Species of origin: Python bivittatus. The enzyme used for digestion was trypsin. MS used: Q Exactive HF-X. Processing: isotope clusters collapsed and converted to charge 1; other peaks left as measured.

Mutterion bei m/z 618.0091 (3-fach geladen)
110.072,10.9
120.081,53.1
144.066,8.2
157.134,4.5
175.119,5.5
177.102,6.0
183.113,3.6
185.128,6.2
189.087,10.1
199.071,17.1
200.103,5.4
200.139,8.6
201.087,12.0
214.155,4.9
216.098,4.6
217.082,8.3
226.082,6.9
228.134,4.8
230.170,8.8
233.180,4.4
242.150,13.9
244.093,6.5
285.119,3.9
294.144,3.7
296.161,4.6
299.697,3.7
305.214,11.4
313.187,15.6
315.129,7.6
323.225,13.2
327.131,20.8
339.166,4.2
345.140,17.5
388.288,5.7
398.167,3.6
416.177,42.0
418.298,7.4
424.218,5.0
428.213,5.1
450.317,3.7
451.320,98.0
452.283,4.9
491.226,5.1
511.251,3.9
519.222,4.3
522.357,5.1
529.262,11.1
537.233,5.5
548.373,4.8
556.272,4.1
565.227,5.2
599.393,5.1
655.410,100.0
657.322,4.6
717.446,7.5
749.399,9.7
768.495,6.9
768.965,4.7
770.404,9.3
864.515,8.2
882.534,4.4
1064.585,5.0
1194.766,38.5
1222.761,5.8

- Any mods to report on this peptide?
  Modified: yes (a TMTpro tag on K14).

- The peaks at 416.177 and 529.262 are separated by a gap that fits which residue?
  With a residue mass of 113.084, leucine or isoleucine (L/I) matches the gap of 113.085.

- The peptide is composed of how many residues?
  Peptide length = 14 residues.

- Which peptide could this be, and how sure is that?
  DTQAIQLAENLGFK[TMTpro], 99%

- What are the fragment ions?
  y1 451.320
y2(2+) 299.697
y3 655.410
y4 768.495
y5 882.534
b2 217.082
b3 345.140
b4 416.177
b5 529.262
b6 657.322
b7 770.404
b2-H2O 199.071
b3-H2O 327.131
b4-H2O 398.167
b5-H2O 511.251
a2 189.087
internal-AI-CO 157.134
internal-AI 185.128
internal-QA 200.103
internal-NL-CO 200.139
internal-AE 201.087
internal-IQ-CO 214.155
internal-EN-CO 216.098
internal-EN-H2O 226.082
internal-NL 228.134
internal-IQ 242.150
internal-EN 244.093
internal-QAI 313.187
internal-AEN 315.129
internal-LAEN 428.213
imm F 120.081
cleaved tag 305.214